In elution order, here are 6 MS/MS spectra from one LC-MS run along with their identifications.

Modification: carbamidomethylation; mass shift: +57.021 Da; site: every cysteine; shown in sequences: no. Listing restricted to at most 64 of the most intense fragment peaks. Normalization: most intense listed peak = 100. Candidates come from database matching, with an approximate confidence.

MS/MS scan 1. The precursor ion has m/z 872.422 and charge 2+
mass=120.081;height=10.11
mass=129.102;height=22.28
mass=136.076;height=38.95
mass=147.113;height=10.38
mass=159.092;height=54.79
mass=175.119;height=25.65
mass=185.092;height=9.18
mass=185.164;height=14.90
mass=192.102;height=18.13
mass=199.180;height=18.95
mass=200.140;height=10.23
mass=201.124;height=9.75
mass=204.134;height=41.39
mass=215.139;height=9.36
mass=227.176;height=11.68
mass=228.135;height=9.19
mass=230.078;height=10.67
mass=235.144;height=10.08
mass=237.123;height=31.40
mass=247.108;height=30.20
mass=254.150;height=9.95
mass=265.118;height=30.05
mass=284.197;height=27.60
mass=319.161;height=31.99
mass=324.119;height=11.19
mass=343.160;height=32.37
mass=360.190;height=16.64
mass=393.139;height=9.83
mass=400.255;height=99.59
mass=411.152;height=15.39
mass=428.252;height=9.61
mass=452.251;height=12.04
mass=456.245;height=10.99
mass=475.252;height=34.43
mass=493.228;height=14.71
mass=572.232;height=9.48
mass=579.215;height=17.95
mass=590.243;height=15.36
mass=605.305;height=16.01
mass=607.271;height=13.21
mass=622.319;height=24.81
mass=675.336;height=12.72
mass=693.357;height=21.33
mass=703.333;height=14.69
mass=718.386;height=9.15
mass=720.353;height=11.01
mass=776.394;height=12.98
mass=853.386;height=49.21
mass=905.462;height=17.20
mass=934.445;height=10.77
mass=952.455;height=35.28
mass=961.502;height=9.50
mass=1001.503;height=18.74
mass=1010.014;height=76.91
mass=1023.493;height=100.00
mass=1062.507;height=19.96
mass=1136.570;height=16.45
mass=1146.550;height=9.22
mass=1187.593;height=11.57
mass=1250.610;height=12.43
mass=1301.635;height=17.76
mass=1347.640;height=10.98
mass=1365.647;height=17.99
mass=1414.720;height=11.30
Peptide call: YTLDNIAVCAFGVDGK with an M+1 precursor
Confidence: almost certain
Elemental formula: C77H119N19O25S; From protein: Cytochrome P450 (PSYICH_LOCUS11538, A0A9P0GI74)
Fragment matches:
  1023.493 y(10)
  853.386 y(8)
  204.134 y(2)
  136.076 imm. Y
  952.455 y(9)
  475.252 y(5)
  343.160 internal LDN
  319.161 y(3)
  237.123 a(2)
  247.108 b(2)-18
  265.118 b(2)
  284.197 internal IAV
  622.319 y(6)
  129.102 y(1)-18
  693.357 y(7)
  1365.647 y(13)
  360.190 b(3)-18
  1136.570 y(11)
  590.243 b(5)-17
  493.228 b(4)
  703.333 b(6)-17
  607.271 b(5)
  1250.610 y(12)
  720.353 b(6)
  456.245 internal LDNI
  1347.640 y(13)-18
  934.445 y(9)-18
  230.078 internal DN
  147.113 y(1)
  200.140 internal NI-28
  120.081 imm. F
  215.139 internal TL
  228.135 internal NI

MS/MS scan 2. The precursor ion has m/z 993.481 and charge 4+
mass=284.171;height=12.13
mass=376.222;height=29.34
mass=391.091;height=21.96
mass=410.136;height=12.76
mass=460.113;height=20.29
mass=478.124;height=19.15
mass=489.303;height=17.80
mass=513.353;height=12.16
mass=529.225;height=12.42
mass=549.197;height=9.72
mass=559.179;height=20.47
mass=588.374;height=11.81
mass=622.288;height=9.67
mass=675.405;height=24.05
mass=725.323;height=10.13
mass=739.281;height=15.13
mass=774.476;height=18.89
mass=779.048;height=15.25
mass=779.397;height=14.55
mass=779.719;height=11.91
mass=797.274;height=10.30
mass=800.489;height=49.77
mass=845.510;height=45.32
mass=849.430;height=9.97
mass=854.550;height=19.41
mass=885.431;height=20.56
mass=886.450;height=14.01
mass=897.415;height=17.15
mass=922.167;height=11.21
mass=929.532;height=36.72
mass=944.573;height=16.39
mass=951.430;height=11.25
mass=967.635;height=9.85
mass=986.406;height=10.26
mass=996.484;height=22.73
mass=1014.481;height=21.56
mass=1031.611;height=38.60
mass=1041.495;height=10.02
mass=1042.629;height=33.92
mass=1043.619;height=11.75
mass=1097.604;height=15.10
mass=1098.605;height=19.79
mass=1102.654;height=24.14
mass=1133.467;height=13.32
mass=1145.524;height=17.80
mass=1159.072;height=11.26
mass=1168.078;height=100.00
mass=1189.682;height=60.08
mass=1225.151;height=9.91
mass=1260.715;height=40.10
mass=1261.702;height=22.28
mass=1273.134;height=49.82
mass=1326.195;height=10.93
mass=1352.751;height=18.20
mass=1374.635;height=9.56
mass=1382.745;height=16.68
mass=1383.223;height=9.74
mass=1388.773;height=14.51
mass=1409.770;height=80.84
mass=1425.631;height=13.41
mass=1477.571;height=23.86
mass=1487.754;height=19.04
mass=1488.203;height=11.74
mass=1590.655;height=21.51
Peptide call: LVYMDFQVGDEQPLPGVGEHATVLTQMESSAQDIHK with an M+1 precursor
Confidence: highly likely
Elemental formula: C173H269N45O58S2; From protein: GOLD domain-containing protein (PSYICH_LOCUS14674, A0A9P0GML6)
Fragment matches:
  1168.078 y(22)^2+
  1273.134 y(24)^2+
  376.222 b(3)
  996.484 b(8)
  1014.481 y(9)
  1145.524 y(10)
  897.415 b(7)
  779.048 y(22)^3+
  1425.631 b(12)
  410.136 internal YMD
  284.171 y(2)
  1159.072 y(22)-18^2+
  1041.495 y(19)^2+
  622.288 b(5)
  1374.635 y(12)

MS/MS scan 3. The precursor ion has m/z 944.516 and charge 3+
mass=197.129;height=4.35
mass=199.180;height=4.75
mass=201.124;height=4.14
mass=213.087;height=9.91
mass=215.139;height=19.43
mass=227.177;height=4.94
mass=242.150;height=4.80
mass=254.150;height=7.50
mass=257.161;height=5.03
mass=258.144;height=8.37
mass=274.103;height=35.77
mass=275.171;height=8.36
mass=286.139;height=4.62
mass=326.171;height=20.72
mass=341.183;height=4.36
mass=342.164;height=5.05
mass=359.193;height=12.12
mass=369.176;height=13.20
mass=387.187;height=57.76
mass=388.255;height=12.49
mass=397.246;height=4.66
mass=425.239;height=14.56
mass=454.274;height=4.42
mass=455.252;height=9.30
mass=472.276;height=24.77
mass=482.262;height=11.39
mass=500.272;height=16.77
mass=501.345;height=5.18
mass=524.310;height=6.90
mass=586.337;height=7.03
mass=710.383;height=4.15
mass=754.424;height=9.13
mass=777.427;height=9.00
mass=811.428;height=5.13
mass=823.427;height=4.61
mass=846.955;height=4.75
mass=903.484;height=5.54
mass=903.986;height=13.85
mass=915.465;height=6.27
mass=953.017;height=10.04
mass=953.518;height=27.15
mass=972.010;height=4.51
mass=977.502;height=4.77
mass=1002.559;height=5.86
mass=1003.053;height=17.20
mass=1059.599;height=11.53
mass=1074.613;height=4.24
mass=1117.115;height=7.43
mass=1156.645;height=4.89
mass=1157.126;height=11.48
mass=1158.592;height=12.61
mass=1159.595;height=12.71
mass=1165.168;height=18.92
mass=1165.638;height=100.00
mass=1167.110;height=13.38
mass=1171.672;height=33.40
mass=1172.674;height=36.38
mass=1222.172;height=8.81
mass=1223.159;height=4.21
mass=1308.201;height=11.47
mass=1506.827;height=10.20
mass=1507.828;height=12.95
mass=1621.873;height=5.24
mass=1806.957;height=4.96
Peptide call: LTGDLPDLVVNAN[+0.9840]PTHPPFSLEILQK with an M+2 precursor
Confidence: highly likely
Elemental formula: C129H205N31O40; From protein: AIMP2 thioredoxin-like domain-containing protein (PSYICH_LOCUS12524, A0A9P0D9Y5)
Fragment matches:
  1165.638 y(21)^2+
  387.187 b(4)
  1172.674 y(10) iso1
  274.103 internal TGD
  1171.672 y(10)
  953.518 y(17)^2+
  472.276 a(5)
  326.171 internal DLP
  215.139 b(2)
  1003.053 y(18)^2+
  500.272 b(5)
  425.239 internal PDLV
  903.986 y(16)^2+
  369.176 b(4)-18
  1507.828 y(13) iso1
  388.255 y(3)
  359.193 a(4)
  1059.599 y(19)^2+
  1157.126 y(21)-17^2+
  1308.201 y(24)^2+
  482.262 b(5)-18
  1506.827 y(13)
  213.087 internal PD
  1222.172 y(22)^2+
  258.144 y(2)-17
  275.171 y(2)
  254.150 b(3)-18
  1117.115 y(20)^2+
  586.337 y(10)^2+
  524.310 internal PDLVV
  1621.873 y(14)
  501.345 y(4)
  811.428 y(14)^2+
  257.161 y(2)-18
  1806.957 y(16)
  227.177 internal IL
  1156.645 y(21)-18^2+
  242.150 internal LQ
  199.180 internal IL-28
  846.955 y(15)^2+
  286.139 internal GDL
  197.129 b(2)-18
  1074.613 y(9)
  201.124 internal SL

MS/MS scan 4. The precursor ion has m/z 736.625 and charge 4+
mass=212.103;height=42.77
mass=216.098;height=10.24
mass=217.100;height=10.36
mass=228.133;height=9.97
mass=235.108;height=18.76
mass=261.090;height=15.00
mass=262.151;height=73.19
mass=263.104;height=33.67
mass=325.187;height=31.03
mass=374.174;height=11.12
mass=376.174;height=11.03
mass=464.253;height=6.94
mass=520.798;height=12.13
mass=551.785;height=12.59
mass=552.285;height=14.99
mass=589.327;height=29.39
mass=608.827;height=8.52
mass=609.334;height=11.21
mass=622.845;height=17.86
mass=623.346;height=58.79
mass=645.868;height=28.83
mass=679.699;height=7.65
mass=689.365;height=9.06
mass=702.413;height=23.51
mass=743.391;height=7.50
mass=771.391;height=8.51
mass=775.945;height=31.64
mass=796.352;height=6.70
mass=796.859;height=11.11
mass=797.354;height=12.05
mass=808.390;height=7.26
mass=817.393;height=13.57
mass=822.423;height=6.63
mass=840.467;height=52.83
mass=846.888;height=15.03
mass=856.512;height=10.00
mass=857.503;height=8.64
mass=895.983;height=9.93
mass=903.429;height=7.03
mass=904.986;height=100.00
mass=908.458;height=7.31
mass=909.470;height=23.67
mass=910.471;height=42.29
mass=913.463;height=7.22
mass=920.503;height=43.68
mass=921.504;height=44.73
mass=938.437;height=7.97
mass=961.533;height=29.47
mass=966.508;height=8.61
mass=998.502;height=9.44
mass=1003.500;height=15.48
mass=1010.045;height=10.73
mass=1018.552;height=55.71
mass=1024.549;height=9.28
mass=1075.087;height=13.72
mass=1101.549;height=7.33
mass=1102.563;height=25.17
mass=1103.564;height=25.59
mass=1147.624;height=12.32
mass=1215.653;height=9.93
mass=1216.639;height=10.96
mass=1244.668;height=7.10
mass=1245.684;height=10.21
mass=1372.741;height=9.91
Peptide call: FDTNGDGSINIEEFLIHIRPPLSDSR with an M+1 precursor
Confidence: highly likely
Competing matches: FDTN[+0.9840]GDGSINIEEFLIHIRPPLSDSR (less likely)
Either deamidation, or the instrument picked a heavier isotope.
Elemental formula: C129H200N36O43; From protein: EF-hand domain-containing protein (PSYICH_LOCUS15239, A0A9P0D7L9)
Fragment matches (first sequence):
  904.986 y(15)^2+
  262.151 y(2)
  1018.552 y(17)^2+
  840.467 y(14)^2+
  910.471 y(8)-17
  263.104 b(2)
  775.945 y(13)^2+
  961.533 y(16)^2+
  589.327 y(10)^2+
  645.868 y(11)^2+
  702.413 y(12)^2+
  235.108 a(2)
  1075.087 y(18)^2+
  520.798 y(9)^2+
  1010.045 y(17)-17^2+
  216.098 internal TN
  228.133 internal IN
  895.983 y(15)-18^2+
  771.391 y(7)
  464.253 y(8)^2+
  822.423 y(22)^3+

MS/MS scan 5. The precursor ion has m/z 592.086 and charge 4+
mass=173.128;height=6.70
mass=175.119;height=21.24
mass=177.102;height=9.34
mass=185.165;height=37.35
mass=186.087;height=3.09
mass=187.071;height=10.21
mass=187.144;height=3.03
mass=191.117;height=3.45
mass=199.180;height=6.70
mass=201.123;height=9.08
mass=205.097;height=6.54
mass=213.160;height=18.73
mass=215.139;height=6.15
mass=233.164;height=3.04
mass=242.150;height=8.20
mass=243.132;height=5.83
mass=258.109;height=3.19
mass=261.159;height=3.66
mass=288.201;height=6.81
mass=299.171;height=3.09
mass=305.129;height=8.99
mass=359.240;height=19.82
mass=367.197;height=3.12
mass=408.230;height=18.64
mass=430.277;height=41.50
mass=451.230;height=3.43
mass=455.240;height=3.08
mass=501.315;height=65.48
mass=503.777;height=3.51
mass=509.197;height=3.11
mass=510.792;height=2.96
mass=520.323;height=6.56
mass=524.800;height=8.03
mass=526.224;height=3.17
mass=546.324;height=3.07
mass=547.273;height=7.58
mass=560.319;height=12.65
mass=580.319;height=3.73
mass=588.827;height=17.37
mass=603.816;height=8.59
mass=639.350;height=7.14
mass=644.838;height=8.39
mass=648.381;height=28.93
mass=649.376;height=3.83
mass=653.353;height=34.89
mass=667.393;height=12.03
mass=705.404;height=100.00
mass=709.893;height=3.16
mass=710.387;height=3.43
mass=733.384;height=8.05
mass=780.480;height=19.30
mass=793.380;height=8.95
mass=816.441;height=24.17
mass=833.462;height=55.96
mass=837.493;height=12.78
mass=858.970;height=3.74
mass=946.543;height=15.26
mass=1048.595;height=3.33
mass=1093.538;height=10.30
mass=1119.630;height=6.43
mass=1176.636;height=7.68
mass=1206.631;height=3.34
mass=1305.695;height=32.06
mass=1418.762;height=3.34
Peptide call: VLGLHFIGPNAGEIIQGFAAAIR with an M+1 precursor
Confidence: almost certain
Elemental formula: C110H174N30O28; From protein: thioredoxin-disulfide reductase (NADPH) (PSYICH_LOCUS8574, A0A9P0GGZ1)
Fragment matches:
  705.404 y(7)
  501.315 y(5)
  833.462 y(8)
  430.277 y(4)
  185.165 a(2)
  653.353 b(13)^2+
  1305.695 b(13)
  648.381 y(6)
  816.441 y(8)-17
  175.119 y(1)
  359.240 y(3)
  780.480 b(7)
  213.160 b(2)
  588.827 b(12)^2+
  946.543 y(9)
  837.493 b(8)
  560.319 b(11)^2+
  667.393 b(6)
  187.071 internal GE
  177.102 internal GF-28
  644.838 b(13)-17^2+
  242.150 internal IQ
  524.800 b(10)^2+
  288.201 y(2)
  520.323 b(5)
  205.097 internal GF
  1119.630 b(11)
  215.139 internal EI-28
  243.132 internal EI
  649.376 b(6)-18
  858.970 b(17)^2+
  580.319 b(12)-17^2+
  261.159 internal FI
  1418.762 b(14)
  1048.595 b(10)
  258.109 internal AGE
  709.893 b(14)^2+
  186.087 internal NA
  299.171 internal IQG
  455.240 internal GLHF
  233.164 internal FI-28

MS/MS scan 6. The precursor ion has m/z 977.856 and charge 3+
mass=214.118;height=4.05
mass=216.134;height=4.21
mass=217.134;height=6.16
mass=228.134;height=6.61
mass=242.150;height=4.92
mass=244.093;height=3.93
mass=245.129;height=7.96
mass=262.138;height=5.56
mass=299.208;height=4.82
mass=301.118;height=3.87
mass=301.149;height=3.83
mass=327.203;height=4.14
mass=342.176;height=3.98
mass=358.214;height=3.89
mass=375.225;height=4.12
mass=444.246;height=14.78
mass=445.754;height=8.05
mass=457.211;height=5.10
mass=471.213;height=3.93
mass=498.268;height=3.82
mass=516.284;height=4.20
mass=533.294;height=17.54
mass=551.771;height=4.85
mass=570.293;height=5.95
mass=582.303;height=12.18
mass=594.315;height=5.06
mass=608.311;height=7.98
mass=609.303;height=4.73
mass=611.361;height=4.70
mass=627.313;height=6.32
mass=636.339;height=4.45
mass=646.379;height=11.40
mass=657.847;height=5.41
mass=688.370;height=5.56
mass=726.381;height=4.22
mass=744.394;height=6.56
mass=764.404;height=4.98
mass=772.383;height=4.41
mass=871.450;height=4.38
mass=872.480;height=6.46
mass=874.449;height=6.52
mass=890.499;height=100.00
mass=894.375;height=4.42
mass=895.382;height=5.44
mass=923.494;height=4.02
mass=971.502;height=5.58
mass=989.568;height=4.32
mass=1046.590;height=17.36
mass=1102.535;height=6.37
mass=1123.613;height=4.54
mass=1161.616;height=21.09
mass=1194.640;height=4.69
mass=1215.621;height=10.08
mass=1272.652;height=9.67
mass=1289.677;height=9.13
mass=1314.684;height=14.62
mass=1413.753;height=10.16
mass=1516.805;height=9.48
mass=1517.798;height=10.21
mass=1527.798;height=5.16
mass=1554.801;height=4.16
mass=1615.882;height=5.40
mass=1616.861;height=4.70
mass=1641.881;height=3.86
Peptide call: SKLDPFWNNLVVGGLQDGVPFLGTIDK with an M+2 precursor
Confidence: almost certain
Elemental formula: C136H209N33O39; From protein: Proteasome subunit beta (PSYICH_LOCUS11478, A0A9P0GIV4)
Fragment matches:
  890.499 y(8)
  1161.616 y(11)
  533.294 y(5)
  1046.590 y(10)
  444.246 b(4)
  1314.684 b(11)
  646.379 y(6)
  1517.798 y(15) iso1
  1413.753 b(12)
  1215.621 b(10)
  1272.652 y(12)-17
  1516.805 y(15)
  1289.677 y(12)
  445.754 y(8)^2+
  608.311 b(10)^2+
  245.129 internal PF
  228.134 internal NL
  874.449 b(7)
  1102.535 b(9)
  217.134 internal PF-28
  262.138 y(2)
  688.370 b(6)
  657.847 b(11)^2+
  1615.882 y(16)
  1527.798 b(14)
  764.404 b(14)^2+
  242.150 internal LQ
  551.771 b(9)^2+
  636.339 y(12)-18^2+
  772.383 internal PFWNNL
  989.568 y(9)
  216.134 b(2)
  516.284 internal PFLGT
  327.203 internal NLV
  375.225 y(3)
  214.118 internal VGG
  342.176 internal NNL
  244.093 internal QD
  358.214 internal PFL

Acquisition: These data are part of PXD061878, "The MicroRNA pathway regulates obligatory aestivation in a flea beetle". The sample analysed here came from Psylliodes chrysocephalus. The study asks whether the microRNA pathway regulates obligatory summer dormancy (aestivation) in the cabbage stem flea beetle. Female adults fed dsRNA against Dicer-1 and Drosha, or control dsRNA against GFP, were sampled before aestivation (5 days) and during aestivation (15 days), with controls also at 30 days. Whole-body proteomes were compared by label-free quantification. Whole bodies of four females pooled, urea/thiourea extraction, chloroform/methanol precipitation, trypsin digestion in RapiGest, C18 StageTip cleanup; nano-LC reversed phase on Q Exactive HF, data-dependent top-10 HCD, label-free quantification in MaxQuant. Sample conditions: material: whole body, adult females (pool of 4). Proteolysis: trypsin. The spectra were recorded with HCD fragmentation.